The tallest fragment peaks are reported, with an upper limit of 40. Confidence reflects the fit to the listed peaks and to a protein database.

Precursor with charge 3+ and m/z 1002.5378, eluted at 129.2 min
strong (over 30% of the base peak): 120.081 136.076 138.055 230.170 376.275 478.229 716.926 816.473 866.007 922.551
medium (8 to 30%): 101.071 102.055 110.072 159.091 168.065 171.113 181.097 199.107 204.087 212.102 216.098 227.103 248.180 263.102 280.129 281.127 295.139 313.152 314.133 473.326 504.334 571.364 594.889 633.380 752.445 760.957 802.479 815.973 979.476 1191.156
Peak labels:
y(2) +NF	280.13
y(4) +PT	478.23
b(3) +[+229.1629]-LLD	571.36
b(6)^2 +K[+229.1629]FI	594.89
b(8)^2 +ED	716.93
b(9)^2 +A	752.45
b(10)^2 +Q	816.47
b(11)^2 +V	866.01
b(12)^2 +L	922.55
b(17)^2	1191.16
y(2)-17	263.10
PT-28 internal	171.11
PT-18 internal	181.10
PT internal	199.11
TN internal	216.10
PTN-18 internal	295.14
PTN internal	313.15
imm Q	101.07
imm E	102.06
imm F	120.08
imm Y	136.08
tag ion	230.17
Assignment: [+229.1629]-LLDK[+229.1629]FIEDAQVLYSSEAFPTNF [0.90]
Mods: a TMT 6/10/11-plex tag on the N-terminus and a TMT 6/10/11-plex tag on K4; Molecular formula: C135[13C]8H215N27[15N]2O41; Bond coverage: 10 of 21; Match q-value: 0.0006; Cleavage: one end was not made by the enzyme; Residues whose order the peaks leave open: L1-D3, K4-I6, E7-D8, Y13-A17, P19-T20, N21-F22

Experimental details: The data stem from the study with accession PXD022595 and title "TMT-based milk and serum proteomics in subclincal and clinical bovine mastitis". The sample was prepared from Bos taurus. Conditions of this sample: material: serum. Enzyme used for proteolysis: trypsin. Instrument | Q Exactive.